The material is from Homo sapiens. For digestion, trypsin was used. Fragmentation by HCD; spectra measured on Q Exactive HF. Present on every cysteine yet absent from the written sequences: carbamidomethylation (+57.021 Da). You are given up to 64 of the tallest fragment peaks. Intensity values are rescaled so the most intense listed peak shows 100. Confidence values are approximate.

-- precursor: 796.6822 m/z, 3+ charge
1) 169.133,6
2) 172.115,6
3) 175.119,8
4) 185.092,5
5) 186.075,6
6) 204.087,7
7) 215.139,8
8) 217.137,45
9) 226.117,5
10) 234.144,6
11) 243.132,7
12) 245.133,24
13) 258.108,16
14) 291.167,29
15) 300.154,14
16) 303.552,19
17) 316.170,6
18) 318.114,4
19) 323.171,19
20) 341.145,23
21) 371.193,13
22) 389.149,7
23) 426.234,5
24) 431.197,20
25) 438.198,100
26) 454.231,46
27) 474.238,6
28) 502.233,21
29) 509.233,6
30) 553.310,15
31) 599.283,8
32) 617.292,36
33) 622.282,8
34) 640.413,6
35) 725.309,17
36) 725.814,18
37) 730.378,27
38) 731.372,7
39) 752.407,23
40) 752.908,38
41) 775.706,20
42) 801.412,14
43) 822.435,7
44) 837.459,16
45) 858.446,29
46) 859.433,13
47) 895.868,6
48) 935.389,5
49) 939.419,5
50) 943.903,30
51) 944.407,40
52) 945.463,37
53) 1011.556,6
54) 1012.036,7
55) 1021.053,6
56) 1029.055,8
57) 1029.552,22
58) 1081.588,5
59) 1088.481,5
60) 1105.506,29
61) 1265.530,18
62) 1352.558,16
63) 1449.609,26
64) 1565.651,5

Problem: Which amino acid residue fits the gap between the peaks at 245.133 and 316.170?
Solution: The separation is 71.037, consistent with alanine (A) at residue mass 71.037.

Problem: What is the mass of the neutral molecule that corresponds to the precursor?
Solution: The m/z less the proton mass (1.00728), all multiplied by 3, is 2387.025 Da.

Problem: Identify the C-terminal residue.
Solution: Lysine, i.e. K.

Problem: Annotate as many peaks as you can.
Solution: 234.144 y2 +SK | 291.167 y3 +G | 454.231 y4 +Y | 617.292 y5 +Y | 730.378 y6 +L | 801.412 y7 +A | 858.446 y8 +G | 945.463 y9 +S | 1105.506 y10 +C | 1265.530 y11 +C | 1352.558 y12 +S | 1449.609 y13 +P | 725.309 y13++ | 943.903 y17++ | 245.133 b2 +ML | 316.170 b3 +A | 431.197 b4 +D | 502.233 b5 +A | 599.283 b6 +P | 939.419 b9 +PQD | 1088.481 y10-NH3 | 935.389 y17-NH3++ | 217.137 a2 | 474.238 a5 | 185.092 PS internal | 226.117 PQ internal | 258.108 ADA internal | 300.154 LAD internal | 323.171 PPQ internal | 341.145 PQD internal | 371.193 LADA internal | 438.198 PPQD internal | 622.282 PPQDPS internal | 725.814 y13++ iso1 | 944.407 y17++ iso1

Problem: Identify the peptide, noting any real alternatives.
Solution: MLADAPPQDPSCCSGALYYGSK
Match probability: 0.99
Other candidates: -

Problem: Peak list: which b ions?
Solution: b2, b3, b4, b5, b6 and b9.